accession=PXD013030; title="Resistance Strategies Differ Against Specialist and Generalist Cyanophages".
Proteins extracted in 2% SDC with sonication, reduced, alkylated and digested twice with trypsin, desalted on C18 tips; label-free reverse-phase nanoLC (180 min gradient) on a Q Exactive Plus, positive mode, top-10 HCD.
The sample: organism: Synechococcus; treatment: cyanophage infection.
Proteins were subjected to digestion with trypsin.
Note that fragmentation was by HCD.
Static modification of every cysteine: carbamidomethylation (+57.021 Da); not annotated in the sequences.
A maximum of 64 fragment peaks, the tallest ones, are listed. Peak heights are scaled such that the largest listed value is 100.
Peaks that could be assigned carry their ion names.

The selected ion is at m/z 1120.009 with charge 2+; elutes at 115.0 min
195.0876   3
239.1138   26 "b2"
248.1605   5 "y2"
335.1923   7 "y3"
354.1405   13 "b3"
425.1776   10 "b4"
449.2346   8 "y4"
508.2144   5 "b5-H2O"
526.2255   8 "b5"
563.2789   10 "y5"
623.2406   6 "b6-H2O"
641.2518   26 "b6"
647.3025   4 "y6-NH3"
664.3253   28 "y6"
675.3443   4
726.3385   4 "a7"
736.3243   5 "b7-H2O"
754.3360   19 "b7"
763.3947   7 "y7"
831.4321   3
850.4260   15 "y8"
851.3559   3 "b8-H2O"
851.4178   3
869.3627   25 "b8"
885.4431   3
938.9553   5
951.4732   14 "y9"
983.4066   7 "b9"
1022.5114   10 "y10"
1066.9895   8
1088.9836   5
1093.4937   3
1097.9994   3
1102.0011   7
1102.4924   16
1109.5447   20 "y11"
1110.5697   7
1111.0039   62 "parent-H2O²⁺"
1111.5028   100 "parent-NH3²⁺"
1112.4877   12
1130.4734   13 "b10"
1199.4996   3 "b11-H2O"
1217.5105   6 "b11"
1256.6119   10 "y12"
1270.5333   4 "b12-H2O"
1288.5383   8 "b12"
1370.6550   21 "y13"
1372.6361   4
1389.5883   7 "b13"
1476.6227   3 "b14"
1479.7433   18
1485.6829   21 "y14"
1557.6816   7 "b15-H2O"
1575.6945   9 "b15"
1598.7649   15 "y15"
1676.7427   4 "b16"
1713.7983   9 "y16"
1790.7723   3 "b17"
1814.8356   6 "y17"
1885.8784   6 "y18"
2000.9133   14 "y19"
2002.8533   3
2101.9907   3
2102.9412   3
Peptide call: HTDATDIDNFSATSVTNNSTK
Confidence: 0.99
Alternative assignments: -
Calculated monoisotopic mass: 2238.0036 Da
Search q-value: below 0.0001
Precursor neutral mass: 2238.003 Da